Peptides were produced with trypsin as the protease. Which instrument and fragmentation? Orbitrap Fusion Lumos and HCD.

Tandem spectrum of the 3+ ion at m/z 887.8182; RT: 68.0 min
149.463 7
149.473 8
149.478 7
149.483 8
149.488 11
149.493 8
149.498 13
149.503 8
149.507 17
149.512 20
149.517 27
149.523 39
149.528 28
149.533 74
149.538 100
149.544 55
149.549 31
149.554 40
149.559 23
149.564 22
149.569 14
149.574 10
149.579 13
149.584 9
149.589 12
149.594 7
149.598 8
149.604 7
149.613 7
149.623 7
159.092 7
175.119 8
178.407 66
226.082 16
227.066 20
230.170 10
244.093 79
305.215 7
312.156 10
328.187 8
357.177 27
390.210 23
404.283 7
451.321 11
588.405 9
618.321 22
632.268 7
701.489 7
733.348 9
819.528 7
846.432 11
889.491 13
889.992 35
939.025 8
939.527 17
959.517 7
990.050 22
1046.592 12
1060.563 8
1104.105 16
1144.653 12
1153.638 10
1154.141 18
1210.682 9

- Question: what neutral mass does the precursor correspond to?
  2660.433 Da [(m/z − 1.00728) × 3].

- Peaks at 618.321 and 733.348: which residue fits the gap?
  They sit 115.027 apart, and that matches aspartate (D) (residue mass 115.027).

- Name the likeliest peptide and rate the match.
  - DQIVDLTVGNNK(tmtpro)TLLDIDNTR	0.99

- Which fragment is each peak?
  b_2 (244.093), b_3 (357.177), y_3 (390.210), y_5 (618.321), b_2-NH3 (227.066), y_14++ M+1 (939.527), b_2-H2O (226.082), y_13++ (889.491), y_7 (846.432), y_6 (733.348), y_9 (1060.563), y_1 (175.119), y_14++ (939.025), internal IVD (328.187), y_8 (959.517), cleaved tag (305.215)

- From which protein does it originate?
  Keratin, type I cytoskeletal 9 (KRT9, P35527), residues 213 to 233.

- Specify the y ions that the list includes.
  y1, y3, y5, y6, y7, y8, y9, y13 and y14.

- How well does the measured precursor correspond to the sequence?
  Against the calculated m/z of 887.8175, the error is +0.8 ppm.

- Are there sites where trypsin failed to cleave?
  Missed sites: 1, after K12.